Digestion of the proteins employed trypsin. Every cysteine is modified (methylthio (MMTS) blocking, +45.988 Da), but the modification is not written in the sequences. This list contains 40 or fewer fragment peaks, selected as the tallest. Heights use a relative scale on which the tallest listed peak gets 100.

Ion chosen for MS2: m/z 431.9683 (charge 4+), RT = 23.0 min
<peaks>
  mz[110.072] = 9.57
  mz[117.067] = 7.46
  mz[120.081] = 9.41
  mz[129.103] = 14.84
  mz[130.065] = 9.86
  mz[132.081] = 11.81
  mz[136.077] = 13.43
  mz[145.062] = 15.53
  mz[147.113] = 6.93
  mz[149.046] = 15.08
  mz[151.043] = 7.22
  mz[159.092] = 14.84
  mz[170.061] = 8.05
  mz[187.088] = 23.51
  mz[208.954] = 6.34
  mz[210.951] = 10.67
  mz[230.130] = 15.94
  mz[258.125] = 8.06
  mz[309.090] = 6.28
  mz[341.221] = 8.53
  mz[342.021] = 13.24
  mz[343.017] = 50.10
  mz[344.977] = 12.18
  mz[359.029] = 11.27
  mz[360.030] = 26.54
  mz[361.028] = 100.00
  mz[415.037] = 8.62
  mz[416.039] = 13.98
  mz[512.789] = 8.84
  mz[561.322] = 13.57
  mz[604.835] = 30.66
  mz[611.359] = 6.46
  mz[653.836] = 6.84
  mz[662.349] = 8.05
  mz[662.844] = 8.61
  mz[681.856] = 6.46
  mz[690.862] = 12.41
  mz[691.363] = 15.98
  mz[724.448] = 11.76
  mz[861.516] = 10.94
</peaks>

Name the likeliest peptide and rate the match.
AWSGDSPYHLNRPPK
Certainty: 99%

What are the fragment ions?
110.072 (imm(H)); 129.103 (y1-H2O); 136.077 (imm(Y)); 147.113 (y1); 159.092 (imm(W)); 230.130 (a2); 258.125 (b2); 341.221 (y3); 512.789 (y8++); 561.322 (y9++); 604.835 (y10++); 611.359 (y5); 653.836 (y11-NH3++); 662.349 (y11++); 681.856 (y12-H2O++); 690.862 (y12++); 691.363 (y12++ 13C); 724.448 (y6); 861.516 (y7)